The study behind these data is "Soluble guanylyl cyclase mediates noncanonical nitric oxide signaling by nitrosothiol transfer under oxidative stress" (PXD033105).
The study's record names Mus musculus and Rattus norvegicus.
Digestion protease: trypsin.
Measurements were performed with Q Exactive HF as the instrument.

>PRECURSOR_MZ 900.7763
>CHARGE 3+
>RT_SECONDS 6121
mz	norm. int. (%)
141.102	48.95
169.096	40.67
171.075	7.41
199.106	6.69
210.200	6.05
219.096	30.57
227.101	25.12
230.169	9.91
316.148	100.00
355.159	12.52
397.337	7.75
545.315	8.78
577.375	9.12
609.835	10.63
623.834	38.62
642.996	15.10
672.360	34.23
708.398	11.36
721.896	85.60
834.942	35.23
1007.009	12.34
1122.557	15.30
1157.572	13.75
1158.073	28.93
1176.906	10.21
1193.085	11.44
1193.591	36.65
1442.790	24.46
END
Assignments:
- 141.102: AP-CO internal
- 169.096: AP internal
- 199.106: EP-CO internal
- 219.096: y2
- 227.101: EP internal
- 230.169: tag ion
- 316.148: y3
- 355.159: PEQ internal
- 623.834: b8^2
- 672.360: b9^2
- 721.896: b10^2
- 834.942: b12^2
- 1007.009: b15^2
- 1157.572: b18^2
- 1158.073: b18^2+i
- 1193.085: b19^2
- 1442.790: b10
ID: [+229.1629]-EGK[+229.1629]EAGSEPVPEQESTEAAPAE (0.90)
Formula: C108[13C]8H184N26[15N]2O45 | Calculated mass: 2699.3179 Da | Explained intensity: 80% | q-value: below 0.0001